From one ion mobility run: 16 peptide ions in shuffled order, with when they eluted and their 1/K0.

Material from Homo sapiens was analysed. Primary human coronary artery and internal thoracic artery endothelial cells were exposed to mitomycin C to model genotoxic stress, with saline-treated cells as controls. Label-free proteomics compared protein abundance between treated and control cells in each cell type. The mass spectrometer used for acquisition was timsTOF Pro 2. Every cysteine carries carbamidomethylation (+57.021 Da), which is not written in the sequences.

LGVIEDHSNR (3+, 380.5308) RT 10.7 min; 1/K0 = 0.719
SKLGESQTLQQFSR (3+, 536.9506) RT 19.0 min; 1/K0 = 0.840
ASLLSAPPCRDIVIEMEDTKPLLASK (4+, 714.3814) RT 52.7 min; 1/K0 = 0.937
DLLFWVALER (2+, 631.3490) RT 61.9 min; 1/K0 = 0.939
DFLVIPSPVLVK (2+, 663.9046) RT 59.4 min; 1/K0 = 0.981
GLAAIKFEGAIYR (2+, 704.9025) RT 36.6 min; 1/K0 = 1.040
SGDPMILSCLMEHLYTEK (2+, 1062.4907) RT 59.8 min; 1/K0 = 1.268
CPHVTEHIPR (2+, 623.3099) RT 9.8 min; 1/K0 = 0.957
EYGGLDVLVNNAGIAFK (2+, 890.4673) RT 56.0 min; 1/K0 = 1.135
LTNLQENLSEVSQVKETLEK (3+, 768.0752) RT 42.6 min; 1/K0 = 1.014
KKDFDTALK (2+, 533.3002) RT 9.0 min; 1/K0 = 0.879
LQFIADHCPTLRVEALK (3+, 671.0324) RT 37.7 min; 1/K0 = 0.957
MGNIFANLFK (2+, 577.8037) RT 58.3 min; 1/K0 = 0.890
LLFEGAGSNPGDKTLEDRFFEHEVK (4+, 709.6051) RT 42.2 min; 1/K0 = 0.956
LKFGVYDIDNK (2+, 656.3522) RT 31.8 min; 1/K0 = 0.979
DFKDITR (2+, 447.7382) RT 12.6 min; 1/K0 = 0.799